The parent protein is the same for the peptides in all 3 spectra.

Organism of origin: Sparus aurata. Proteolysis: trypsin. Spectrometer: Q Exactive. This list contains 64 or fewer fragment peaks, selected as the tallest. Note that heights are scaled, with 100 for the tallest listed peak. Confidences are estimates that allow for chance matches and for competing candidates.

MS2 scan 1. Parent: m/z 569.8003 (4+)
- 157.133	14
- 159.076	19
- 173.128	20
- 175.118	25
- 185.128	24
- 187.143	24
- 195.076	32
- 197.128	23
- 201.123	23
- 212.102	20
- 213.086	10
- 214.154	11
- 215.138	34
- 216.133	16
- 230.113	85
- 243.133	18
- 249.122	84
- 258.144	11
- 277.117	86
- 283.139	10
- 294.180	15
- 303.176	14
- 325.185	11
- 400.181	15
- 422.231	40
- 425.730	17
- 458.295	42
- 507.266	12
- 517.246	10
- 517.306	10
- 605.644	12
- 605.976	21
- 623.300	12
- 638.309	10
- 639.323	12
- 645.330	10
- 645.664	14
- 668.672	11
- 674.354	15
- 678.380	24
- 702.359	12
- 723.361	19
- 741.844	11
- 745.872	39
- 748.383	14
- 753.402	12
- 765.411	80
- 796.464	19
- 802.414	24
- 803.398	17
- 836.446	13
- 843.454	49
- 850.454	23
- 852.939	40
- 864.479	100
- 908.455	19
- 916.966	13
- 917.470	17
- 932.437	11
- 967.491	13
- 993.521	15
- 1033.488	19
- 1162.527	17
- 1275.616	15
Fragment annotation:
| m/z | ion |
|---|---|
| 674.35 | y5 |
| 803.40 | y6 |
| 932.44 | y7 |
| 1033.49 | y8 |
| 517.25 | y8^2 |
| 1162.53 | y9 |
| 1275.62 | y10 |
| 638.31 | y10^2 |
| 702.36 | y11^2 |
| 745.87 | y12^2 |
| 802.41 | y13^2 |
| 852.94 | y14^2 |
| 916.97 | y15^2 |
| 967.49 | y16^2 |
| 645.33 | y16^3 |
| 230.11 | b2 |
| 258.14 | y2-NH3 |
| 908.46 | y15-NH3^2 |
| 212.10 | b2-H2O |
| 213.09 | b2-NH3 |
| 325.19 | b3-H2O |
| 645.66 | y16^3 13C |
| 917.47 | y15^2 13C |
Plausible peptides:
* TQLTQTLSKLETEENERQK (99%)

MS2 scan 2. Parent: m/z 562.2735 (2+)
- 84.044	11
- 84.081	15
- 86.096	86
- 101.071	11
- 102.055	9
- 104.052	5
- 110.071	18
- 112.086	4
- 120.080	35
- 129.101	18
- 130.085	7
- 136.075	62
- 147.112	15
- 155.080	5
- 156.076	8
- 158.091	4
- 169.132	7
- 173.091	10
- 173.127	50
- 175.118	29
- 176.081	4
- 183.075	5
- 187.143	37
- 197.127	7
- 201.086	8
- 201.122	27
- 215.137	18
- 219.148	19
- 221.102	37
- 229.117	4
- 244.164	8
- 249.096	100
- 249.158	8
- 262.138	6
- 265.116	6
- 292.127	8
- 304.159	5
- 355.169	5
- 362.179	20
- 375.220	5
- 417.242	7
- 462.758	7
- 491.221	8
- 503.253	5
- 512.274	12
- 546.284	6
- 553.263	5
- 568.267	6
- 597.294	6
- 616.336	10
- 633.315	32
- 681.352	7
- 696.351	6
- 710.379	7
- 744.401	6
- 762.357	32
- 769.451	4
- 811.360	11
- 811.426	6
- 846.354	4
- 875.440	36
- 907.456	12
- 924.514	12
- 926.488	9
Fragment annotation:
| m/z | ion |
|---|---|
| 175.12 | y1 |
| 304.16 | y2 |
| 417.24 | y3 |
| 546.28 | y4 |
| 633.32 | y5 |
| 762.36 | y6 |
| 875.44 | y7 |
| 249.10 | b2 |
| 362.18 | b3 |
| 491.22 | b4 |
| 158.09 | y1-NH3 |
| 84.04 | a1 |
| 221.10 | a2 |
| 553.26 | prec-H2O^2 |
| 86.10 | Imm-L/I |
| 101.07 | Imm-Q |
| 102.06 | Imm-E |
| 110.07 | Imm-H |
| 112.09 | Imm-R-NH3 |
Plausible peptides:
* [Gln->pyro-Glu]-QHLESELER (99%)

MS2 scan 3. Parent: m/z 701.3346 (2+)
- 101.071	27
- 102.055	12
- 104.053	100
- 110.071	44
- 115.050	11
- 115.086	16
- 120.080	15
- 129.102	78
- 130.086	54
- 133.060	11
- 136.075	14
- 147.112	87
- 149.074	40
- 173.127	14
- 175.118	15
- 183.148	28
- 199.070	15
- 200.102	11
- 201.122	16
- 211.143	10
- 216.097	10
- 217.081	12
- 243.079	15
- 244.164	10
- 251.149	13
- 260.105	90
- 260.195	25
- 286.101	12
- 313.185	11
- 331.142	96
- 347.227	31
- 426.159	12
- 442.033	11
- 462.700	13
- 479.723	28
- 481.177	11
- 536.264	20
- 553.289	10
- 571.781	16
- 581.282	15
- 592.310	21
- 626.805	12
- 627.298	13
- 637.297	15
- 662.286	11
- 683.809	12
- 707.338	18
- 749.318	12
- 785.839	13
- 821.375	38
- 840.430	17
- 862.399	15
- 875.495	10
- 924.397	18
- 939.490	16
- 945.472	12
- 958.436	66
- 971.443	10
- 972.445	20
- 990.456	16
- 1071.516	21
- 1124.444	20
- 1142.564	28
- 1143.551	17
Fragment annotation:
| m/z | ion |
|---|---|
| 147.11 | y1 |
| 260.20 | y2 |
| 347.23 | y3 |
| 592.31 | y5 |
| 707.34 | y6 |
| 821.38 | y7 |
| 958.44 | y8 |
| 479.72 | y8^2 |
| 1071.52 | y9 |
| 536.26 | y9^2 |
| 1142.56 | y10 |
| 571.78 | y10^2 |
| 260.11 | b2 |
| 331.14 | b3 |
| 581.28 | b5 |
| 924.40 | b8 |
| 462.70 | b8^2 |
| 129.10 | y1-H2O |
| 130.09 | y1-NH3 |
| 626.81 | y11-H2O^2 |
| 627.30 | y11-NH3^2 |
| 243.08 | b2-NH3 |
| 1124.44 | b10-H2O |
| 553.29 | a5 |
| 173.13 | int SL-CO |
| 200.10 | int QA |
| 201.12 | int SL |
| 251.15 | int LH |
| 313.19 | int QAL |
| 481.18 | int HNDN |
| 101.07 | Imm-Q |
| 104.05 | Imm-M |
| 110.07 | Imm-H |
Plausible peptides:
* MQALHNDNMSLK (99%)

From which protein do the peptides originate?
Kinectin 1 (KTN1, A0A671USX8).

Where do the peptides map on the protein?
MQALHNDNMSLK (690-701), QHLESELER (1115-1123), TQLTQTLSKLETEENERQK (1168-1186).

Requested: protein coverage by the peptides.
Covered residues: 40/1271 (3%).